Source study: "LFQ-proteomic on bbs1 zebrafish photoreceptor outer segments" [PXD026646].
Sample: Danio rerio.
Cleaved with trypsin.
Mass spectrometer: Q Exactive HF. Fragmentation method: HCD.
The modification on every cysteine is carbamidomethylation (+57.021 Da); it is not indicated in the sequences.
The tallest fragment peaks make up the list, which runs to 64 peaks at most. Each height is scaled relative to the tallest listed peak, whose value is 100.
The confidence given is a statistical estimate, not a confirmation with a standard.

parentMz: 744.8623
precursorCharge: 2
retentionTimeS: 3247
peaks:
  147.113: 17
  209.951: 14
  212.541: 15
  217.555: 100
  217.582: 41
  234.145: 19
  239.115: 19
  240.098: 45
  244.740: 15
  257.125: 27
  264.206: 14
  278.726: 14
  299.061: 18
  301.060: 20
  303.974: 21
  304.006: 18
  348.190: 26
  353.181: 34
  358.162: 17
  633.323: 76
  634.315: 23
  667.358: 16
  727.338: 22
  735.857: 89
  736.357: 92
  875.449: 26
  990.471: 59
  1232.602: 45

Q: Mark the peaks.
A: {"y1": 147.113, "y2": 234.145, "y3": 348.190, "y6": 633.323, "y8": 875.449, "y9": 990.471, "y11": 1232.602, "b2": 257.125, "b2-H2O": 239.115, "b2-NH3": 240.098, "b3-NH3": 353.181, "precursor-H2O++": 735.857, "precursor-NH3++": 736.357, "int. LED": 358.162}

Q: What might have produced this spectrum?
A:
- QQLEDEIGDLNSK	0.99

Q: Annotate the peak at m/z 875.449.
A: What appears at m/z 875.449 is y8, namely the last 8 residues (EIGDLNSK), charge 1+.

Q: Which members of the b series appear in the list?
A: b2.